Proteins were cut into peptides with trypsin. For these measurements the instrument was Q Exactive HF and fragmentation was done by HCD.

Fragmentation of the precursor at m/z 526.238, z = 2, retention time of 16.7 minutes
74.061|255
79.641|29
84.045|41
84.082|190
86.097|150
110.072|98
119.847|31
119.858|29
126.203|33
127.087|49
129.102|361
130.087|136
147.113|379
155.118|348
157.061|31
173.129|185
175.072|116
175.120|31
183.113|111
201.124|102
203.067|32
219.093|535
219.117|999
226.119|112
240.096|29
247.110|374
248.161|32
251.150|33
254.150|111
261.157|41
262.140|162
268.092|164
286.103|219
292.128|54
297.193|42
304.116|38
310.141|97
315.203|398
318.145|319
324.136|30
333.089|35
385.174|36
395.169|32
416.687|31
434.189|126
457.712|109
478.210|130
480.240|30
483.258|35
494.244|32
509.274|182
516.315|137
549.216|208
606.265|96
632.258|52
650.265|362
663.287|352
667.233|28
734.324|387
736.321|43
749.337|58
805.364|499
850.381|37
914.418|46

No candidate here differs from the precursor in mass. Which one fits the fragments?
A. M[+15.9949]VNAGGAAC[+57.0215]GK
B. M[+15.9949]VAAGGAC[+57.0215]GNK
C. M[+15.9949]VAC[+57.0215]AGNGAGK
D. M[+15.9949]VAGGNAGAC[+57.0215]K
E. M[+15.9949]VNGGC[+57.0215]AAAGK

B - M[+15.9949]VAAGGAC[+57.0215]GNK.

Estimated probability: 0.99
Identified fragments: 219.117: a2 | 805.364: y9 | 734.324: y8 | 147.113: y1 | 247.110: b2 | 129.102: y1-18 | 663.287: y7 | 318.145: b3 | 84.082: K-17 immonium | 130.087: y1-17 | 478.210: y4 | 254.150: b3-64 | 183.113: b2-64 | 606.265: y6 | 261.157: y2